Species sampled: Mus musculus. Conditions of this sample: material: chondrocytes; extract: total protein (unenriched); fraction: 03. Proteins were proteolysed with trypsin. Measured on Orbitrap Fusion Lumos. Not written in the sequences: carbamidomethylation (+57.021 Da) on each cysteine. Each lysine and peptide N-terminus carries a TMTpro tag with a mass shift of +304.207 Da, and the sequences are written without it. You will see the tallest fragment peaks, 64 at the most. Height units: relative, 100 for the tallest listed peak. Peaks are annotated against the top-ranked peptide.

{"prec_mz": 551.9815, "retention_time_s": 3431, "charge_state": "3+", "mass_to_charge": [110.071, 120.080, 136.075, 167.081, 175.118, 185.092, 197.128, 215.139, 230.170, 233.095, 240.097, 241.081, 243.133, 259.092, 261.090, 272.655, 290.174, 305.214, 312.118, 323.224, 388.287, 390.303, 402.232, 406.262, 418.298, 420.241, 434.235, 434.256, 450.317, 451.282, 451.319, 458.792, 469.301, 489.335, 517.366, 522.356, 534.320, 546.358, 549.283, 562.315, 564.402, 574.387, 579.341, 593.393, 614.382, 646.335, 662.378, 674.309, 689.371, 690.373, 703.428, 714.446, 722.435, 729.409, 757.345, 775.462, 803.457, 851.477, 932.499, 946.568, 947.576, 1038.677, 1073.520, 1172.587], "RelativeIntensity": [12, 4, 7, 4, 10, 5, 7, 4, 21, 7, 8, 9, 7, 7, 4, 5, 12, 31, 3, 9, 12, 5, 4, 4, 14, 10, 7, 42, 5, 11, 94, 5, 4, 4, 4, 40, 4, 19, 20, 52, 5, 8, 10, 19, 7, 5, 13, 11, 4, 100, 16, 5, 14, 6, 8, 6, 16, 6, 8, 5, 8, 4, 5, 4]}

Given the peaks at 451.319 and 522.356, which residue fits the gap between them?
Gap 71.037: alanine (A), residue mass 71.037.

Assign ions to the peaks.
y1 451.319
y2 522.356
y3 593.393
y4 722.435
y5 851.477
b1 434.256
b2 562.315
b3 690.373
b4 803.457
b5 932.499
a1 406.262
a2 534.320
a3 662.378
a4 775.462
internal LE-CO 215.139
internal EE-H2O 241.081
internal LE 243.133
internal EE 259.092
whole tag 305.214

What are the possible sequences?
EQQLEEAAK
Reliability: high
Next best: nothing close

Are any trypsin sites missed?
There are none.

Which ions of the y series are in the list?
y1, y2, y3, y4 and y5.

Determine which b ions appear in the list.
b1, b2, b3, b4 and b5.